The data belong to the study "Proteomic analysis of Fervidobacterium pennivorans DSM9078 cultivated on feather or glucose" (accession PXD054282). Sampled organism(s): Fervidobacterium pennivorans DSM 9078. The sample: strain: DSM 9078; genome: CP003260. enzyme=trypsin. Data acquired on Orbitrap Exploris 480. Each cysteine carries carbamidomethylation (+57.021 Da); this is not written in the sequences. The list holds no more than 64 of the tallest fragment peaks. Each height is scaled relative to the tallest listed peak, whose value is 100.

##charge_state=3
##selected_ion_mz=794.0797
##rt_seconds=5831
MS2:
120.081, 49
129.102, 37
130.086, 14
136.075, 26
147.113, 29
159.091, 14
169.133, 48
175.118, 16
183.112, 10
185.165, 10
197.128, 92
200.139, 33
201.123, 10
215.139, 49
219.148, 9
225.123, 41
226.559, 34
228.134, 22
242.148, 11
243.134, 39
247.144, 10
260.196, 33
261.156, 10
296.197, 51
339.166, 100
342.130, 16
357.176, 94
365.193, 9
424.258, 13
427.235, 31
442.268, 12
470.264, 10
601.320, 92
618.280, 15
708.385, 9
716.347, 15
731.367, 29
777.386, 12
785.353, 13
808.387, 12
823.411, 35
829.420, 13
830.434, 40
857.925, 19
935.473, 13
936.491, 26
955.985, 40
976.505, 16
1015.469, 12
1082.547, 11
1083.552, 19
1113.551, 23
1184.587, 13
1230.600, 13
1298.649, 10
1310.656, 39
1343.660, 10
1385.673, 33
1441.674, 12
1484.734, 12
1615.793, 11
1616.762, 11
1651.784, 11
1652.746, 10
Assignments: 120.081: imm F | 129.102: y1-H2O | 130.086: y1-NH3 | 147.113: y1 | 169.133: internal PV-CO | 197.128: internal PV | 200.139: internal LN-CO | 215.139: a2 | 225.123: b2-H2O | 228.134: internal LN | 243.134: b2 | 260.196: y2 | 296.197: internal PVV | 339.166: b3-H2O | 342.130: internal DPE | 357.176: b3 | 424.258: internal NIPV | 427.235: internal PVVM | 442.268: a4 | 470.264: b4 | 601.320: y5 | 716.347: y6 | 808.387: y14++ | 829.420: y7 | 857.925: y15++ | 955.985: y17++ | 976.505: y8 | 1113.551: y9 | 1184.587: y10 | 1298.649: y11 | 1385.673: y12 | 1484.734: y13 | 1615.793: y14
Match: ELNIPVVMVSNAHFLDPEDIK, very high, 99%
Modified residues: none
Formula: C107H170N26O33S
Precursor error: +1.2 ppm
Matched intensity: 69%
From protein: DNA polymerase III PolC-type (polC, H9UEM6)
Location: 685-705
Organism: Fervidobacterium pennivorans
Precursor neutral mass: 2379.217 Da
Residues the ladder does not order: E1-L2, P5-V6, P17-D19